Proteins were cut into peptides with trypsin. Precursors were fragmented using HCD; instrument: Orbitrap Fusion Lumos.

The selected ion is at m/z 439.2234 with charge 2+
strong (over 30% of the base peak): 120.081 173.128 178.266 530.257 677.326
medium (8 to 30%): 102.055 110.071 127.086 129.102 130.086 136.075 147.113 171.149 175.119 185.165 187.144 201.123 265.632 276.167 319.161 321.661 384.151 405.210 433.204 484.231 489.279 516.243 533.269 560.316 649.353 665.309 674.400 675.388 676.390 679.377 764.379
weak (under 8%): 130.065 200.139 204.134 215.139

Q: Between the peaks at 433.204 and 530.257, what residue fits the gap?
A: The match is proline (P): gap 97.053, residue mass 97.053.

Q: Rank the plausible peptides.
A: SIFPGGGDK
Match confidence: 99%

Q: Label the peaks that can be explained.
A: 120.081 -> immonium F; 129.102 -> y1-H2O+; 130.086 -> y1-NH3+; 147.113 -> y1+; 173.128 -> a2+; 201.123 -> b2+; 265.632 -> y6++; 319.161 -> y3+; 384.151 -> int(PGGGD); 433.204 -> y5+; 530.257 -> y6+; 677.326 -> y7+

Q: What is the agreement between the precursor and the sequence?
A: Calc. m/z 439.2243, error -2.1 ppm.

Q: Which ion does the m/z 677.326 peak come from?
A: The signal at m/z 677.326 corresponds to y7+, namely the last 7 residues (FPGGGDK), charge 1+.